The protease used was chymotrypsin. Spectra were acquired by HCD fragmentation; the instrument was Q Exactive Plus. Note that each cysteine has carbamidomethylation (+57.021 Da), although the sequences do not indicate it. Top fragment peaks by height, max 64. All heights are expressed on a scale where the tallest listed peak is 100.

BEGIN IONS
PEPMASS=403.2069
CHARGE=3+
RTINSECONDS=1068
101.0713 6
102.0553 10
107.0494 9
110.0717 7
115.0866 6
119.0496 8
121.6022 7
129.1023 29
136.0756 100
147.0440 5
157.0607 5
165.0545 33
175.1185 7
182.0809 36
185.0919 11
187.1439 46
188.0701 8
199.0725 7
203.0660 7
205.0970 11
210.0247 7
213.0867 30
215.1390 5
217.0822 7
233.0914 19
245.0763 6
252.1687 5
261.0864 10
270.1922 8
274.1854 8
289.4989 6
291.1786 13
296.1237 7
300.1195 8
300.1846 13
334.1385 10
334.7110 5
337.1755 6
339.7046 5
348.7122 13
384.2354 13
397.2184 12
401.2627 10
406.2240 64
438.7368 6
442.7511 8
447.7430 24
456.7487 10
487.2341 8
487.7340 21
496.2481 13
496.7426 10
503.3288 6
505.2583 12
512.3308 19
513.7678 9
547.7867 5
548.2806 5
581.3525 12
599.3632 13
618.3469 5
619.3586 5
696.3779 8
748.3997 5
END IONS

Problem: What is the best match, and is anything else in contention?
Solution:
1. RIGGKSPDTNY (confidence 99%)

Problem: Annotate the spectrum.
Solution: 136.0756: imm. Y | 182.0809: y1 | 185.0919: internal SP | 199.0725: internal DT-H2O | 213.0867: internal PD | 217.0822: internal DT | 270.1922: b2 | 291.1786: b6-H2O²⁺ | 296.1237: y2 | 300.1195: internal SPD | 300.1846: b6²⁺ | 339.7046: b7-H2O²⁺ | 348.7122: b7²⁺ | 384.2354: b4 | 397.2184: b8-H2O²⁺ | 406.2240: b8²⁺ | 447.7430: b9-H2O²⁺ | 456.7487: b9²⁺ | 505.2583: b10-NH3²⁺ | 512.3308: b5 | 513.7678: b10²⁺ | 581.3525: b6-H2O | 599.3632: b6

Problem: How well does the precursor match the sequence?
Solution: theoretical_mz=403.2070; error=-0.4 ppm.